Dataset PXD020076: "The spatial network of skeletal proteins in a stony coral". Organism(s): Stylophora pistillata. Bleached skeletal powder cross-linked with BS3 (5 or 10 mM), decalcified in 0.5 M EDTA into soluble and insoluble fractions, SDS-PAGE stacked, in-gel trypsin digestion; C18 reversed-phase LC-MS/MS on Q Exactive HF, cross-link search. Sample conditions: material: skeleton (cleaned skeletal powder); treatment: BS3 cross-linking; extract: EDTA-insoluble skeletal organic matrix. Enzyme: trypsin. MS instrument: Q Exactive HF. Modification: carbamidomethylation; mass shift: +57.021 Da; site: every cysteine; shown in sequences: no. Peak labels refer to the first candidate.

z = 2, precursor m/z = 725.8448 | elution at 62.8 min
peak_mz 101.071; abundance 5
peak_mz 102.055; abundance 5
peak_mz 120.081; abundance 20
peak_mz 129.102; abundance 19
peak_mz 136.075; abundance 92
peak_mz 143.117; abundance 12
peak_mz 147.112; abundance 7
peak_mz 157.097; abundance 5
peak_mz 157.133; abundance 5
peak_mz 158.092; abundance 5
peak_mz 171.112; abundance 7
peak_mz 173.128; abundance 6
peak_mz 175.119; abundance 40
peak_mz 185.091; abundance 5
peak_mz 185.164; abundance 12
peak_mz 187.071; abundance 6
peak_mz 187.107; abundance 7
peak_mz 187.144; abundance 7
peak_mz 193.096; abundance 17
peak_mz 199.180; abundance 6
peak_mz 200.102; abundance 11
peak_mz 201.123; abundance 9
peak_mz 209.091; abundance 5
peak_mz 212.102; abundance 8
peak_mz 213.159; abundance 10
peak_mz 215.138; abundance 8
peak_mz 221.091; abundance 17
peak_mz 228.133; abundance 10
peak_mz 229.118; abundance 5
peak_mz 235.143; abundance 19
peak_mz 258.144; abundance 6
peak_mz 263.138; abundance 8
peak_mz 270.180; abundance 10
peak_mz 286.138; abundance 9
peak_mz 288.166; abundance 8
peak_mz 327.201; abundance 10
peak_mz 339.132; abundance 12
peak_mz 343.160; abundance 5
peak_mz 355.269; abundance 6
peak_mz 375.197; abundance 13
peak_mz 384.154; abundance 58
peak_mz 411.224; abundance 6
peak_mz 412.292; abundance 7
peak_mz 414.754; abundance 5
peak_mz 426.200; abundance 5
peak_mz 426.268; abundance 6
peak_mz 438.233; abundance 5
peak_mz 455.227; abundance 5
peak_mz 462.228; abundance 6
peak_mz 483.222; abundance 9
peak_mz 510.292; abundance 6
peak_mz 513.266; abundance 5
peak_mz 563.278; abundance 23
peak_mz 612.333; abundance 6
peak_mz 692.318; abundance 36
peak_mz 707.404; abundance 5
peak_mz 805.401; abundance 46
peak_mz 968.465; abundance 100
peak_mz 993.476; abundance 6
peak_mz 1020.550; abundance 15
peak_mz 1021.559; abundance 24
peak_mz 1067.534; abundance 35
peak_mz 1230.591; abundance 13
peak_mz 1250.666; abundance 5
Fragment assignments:
- y1 +R, 175.119
- y2 +P[+15.9949], 288.166
- y3 +S, 375.197
- y4 +S, 462.228
- y5 +T, 563.278
- y6 +E, 692.318
- y7 +I, 805.401
- y8 +Y, 968.465
- y9 +V, 1067.534
- y10 +Y, 1230.591
- b2 +GY, 221.091
- b3 +Y, 384.154
- b4 +V, 483.222
- y1-NH3, 158.092
- a2, 193.096
- a4, 455.227
- internal-YV-CO, 235.143
- internal-YV, 263.138
- internal-YYV, 426.200
- imm(E), 102.055
- imm(Y), 136.075
Top candidate: GYYVYIETSSP[+15.9949]R
Estimated confidence: high, 90%
Other candidates: none found
Modifications: oxidation on P11; Formula: C66H95N15O22; Calculated monoisotopic mass: 1449.6776 Da; Share of listed intensity explained: 61%; Cleavages seen: 10 of 11; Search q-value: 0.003; Measured neutral mass: 1449.675 Da; Order taken from the database: G1-Y2